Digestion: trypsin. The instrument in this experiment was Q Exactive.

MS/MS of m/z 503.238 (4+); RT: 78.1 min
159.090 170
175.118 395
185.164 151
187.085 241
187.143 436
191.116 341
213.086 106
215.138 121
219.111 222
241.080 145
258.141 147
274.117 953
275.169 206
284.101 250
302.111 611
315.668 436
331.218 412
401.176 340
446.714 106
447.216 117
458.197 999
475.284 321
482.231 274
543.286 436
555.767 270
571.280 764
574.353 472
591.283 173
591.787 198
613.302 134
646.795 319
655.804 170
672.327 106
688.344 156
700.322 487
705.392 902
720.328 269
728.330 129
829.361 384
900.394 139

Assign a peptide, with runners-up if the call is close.
REDGIEEAFAFDSPDRR
Confidence: 99%

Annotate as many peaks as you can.
* 458.197 = b4
* 571.280 = b5
* 700.322 = b6
* 543.286 = a5
* 315.668 = y5^2
* 331.218 = y2
* 175.118 = y1
* 829.361 = b7
* 191.116 = internal AF-CO
* 401.176 = b3
* 646.795 = y11-H2O^2
* 482.231 = y8^2
* 555.767 = y9^2
* 720.328 = y12^2
* 219.111 = internal AF
* 591.787 = y10^2 13C
* 591.283 = y10^2
* 655.804 = y11^2
* 900.394 = b8
* 613.302 = y5-NH3
* 728.330 = y6-NH3
* 447.216 = y7^2 13C
* 213.086 = internal PD
* 446.714 = y7^2
* 672.327 = a6